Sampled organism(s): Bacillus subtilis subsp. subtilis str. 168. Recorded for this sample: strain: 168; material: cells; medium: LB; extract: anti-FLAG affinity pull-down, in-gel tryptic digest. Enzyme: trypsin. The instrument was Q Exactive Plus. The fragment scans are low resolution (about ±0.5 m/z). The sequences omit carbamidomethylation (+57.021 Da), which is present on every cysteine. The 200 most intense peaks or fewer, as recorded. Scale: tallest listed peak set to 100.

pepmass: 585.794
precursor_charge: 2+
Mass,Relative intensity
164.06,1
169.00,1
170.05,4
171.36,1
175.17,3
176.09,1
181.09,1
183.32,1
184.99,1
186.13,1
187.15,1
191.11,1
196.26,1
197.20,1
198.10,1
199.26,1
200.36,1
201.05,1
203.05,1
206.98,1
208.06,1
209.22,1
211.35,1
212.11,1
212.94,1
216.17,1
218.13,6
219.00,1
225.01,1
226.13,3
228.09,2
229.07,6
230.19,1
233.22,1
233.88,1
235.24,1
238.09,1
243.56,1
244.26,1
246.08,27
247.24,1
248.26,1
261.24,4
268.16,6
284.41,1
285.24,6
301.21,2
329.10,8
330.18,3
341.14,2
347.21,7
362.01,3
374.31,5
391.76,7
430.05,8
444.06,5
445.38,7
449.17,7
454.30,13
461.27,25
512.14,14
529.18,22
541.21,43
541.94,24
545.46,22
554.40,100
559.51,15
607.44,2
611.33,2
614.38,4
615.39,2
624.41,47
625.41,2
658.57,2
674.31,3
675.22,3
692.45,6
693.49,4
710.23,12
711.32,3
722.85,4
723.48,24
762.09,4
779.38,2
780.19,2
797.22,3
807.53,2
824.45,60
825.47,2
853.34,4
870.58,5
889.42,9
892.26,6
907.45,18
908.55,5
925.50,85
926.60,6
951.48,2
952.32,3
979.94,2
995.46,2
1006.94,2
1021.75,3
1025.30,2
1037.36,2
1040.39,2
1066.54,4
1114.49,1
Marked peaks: y2 +NK (261.24) | y3 +L (374.31) | y4 +S (461.27) | y5 +Y (624.41) | y6 +V (723.48) | y7 +T (824.45) | y8 +T (925.50) | b2 +NM (246.08) | b3 +T (347.21) | b6 +TVY (710.23) | b7 +S (797.22) | y8-18 (907.45) | y8-18^2+ (454.30) | b2-17 (229.07) | b3-18 (329.10) | b4-18 (430.05) | b6-18 (692.45) | a2 (218.13) | b5-18 or y9^2+ (529.18) | y5 M+1 (625.41) | b6 M+1 (711.32) | y7 M+1 (825.47) | y8 M+1 (926.60)
Assignment: NMTTVYSLNK
Assignment confidence: 99%
Mods: none
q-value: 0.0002
Precursor neutral mass: 1169.573 Da
Order not fixed by the main ion series: N1-M2, N9-K10